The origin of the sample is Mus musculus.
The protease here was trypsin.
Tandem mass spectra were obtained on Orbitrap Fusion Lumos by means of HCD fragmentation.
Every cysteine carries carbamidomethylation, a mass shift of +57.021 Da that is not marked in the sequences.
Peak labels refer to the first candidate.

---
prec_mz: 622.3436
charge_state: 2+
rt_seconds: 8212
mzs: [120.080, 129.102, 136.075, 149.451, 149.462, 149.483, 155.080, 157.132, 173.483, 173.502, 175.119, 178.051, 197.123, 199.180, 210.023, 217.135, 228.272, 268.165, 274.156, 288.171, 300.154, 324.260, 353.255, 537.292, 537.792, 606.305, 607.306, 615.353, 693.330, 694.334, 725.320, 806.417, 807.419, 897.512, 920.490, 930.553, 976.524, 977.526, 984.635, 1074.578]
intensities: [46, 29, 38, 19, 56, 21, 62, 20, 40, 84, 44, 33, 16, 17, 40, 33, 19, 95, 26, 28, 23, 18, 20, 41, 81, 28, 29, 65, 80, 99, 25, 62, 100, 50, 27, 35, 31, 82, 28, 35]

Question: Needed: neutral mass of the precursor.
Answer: With 1.00728 as the proton mass, (m/z − 1.00728) × 2 = 1242.673 Da.

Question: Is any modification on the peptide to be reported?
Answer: The answer is no.

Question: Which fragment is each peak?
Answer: y1 175.119, b3 268.165, y10^2+ 537.292, y5 606.305, y6 693.330, y7 806.417, y9 976.524

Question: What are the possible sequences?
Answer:
1. GLPGLLSSSWAR [confident, 99%]

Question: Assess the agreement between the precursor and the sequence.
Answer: Computed m/z 622.3433, giving +0.5 ppm error.